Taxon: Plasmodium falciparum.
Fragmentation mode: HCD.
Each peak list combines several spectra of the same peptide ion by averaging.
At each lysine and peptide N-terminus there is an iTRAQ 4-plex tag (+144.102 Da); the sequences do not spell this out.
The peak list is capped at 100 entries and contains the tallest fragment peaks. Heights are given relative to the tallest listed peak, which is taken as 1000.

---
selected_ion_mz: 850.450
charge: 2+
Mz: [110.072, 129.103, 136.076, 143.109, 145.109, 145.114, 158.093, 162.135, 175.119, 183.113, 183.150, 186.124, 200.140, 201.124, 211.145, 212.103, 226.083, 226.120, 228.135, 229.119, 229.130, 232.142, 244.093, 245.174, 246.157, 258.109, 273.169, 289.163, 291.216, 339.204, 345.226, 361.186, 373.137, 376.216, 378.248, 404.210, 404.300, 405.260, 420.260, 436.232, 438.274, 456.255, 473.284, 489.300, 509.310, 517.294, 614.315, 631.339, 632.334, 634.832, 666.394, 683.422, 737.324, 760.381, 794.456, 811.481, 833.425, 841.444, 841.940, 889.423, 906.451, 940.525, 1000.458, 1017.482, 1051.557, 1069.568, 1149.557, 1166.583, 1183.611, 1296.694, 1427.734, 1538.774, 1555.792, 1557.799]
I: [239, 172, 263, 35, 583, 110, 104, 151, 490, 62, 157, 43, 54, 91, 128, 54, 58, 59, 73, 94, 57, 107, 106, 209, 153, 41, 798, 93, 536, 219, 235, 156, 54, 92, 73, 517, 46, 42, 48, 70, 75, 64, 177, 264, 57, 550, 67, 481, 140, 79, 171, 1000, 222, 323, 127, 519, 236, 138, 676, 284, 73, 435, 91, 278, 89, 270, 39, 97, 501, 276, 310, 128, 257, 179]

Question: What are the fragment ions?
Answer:
  175.119 y1+ +R
  246.157 y2+ +A
  345.226 y3+ +V
  473.284 y4+ +Q
  683.422 y6+ +PL
  811.481 y7+ +Q
  940.525 y8+ +E
  1069.568 y9+ +E
  1183.611 y10+ +N
  1296.694 y11+ +L
  1427.734 y12+ +M
  273.169 b1+ +Q
  404.210 b2+ +M
  517.294 b3+ +L
  631.339 b4+ +N
  760.381 b5+ +E
  889.423 b6+ +E
  1017.482 b7+ +Q
  158.093 y1-NH3+
  229.130 y2-NH3+
  456.255 y4-NH3+
  666.394 y6-NH3+
  794.456 y7-NH3+
  1051.557 y9-H2O+
  1166.583 y10-NH3+
  614.315 b4-NH3+
  1000.458 b7-NH3+
  245.174 a1+
  376.216 a2+
  489.300 a3+
  841.444 p-H2O++
  841.940 p-NH3++
  183.150 internal-PL-CO
  200.140 internal-LN-CO
  211.145 internal-PL
  226.083 internal-NE-H2O
  226.120 internal-QP
  228.135 internal-LN
  244.093 internal-NE
  258.109 internal-EQ
  339.204 internal-QPL
  373.137 internal-NEE
  438.274 internal-PLQV
  509.310 internal-PLQVA
  145.109 intact tag
  632.334 b4+ iso1

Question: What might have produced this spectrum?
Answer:
- QMLNEEQPLQVAR (99%)

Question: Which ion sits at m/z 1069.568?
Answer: m/z 1069.568 represents y9+, namely the last 9 residues (EEQPLQVAR), charge 1+.

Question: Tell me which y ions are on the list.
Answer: y1, y2, y3, y4, y6, y7, y8, y9, y10, y11 and y12.

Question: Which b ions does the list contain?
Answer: b1, b2, b3, b4, b5, b6 and b7.